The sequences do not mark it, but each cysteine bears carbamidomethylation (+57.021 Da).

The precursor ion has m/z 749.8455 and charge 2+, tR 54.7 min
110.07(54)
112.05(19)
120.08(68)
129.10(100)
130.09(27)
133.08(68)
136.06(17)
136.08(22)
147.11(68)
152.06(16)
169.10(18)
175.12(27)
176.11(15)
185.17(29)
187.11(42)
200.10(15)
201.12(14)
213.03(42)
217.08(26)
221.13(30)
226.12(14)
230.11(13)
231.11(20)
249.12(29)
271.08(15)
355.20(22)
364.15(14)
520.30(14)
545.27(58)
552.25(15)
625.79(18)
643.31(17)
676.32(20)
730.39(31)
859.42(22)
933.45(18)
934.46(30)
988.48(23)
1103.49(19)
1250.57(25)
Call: FTFDEEGKPEGSR [almost certain, 99%]
Mods: none | Theoretical neutral mass: 1497.6736 Da | Matched intensity: 38% | Bond coverage: 8 of 12 | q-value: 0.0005 | Protein: Small ribosomal subunit protein uS9m (mrps-9, P34388) | Position in protein: 113-125
Assignments: {"120.08": "imm F", "175.12": "y1", "221.13": "a2", "231.11": "b2-H2O", "249.12": "b2", "355.20": "int(KPE)", "364.15": "int(TFD)", "545.27": "y5", "552.25": "y10^2+", "625.79": "y11^2+", "676.32": "y12^2+", "730.39": "y7", "859.42": "y8", "988.48": "y9", "1103.49": "y10", "1250.57": "y11"}

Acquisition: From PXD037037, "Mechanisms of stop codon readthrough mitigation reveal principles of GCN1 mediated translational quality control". Species listed for the study: Caenorhabditis elegans and Homo sapiens. The study examines how metazoan cells clear proteins made by stop codon readthrough into the 3′UTR, involving the BAG6 chaperone complex and the ribosome collision sensor GCN1. Proteomics covers affinity pull-downs (GFP-Trap interactome and mRNA pull-down of a YFP reporter) from C. elegans and samples from human HEK293 cells. Protease: trypsin. The fragmentation method was HCD, and the measurements were made on Q Exactive HF.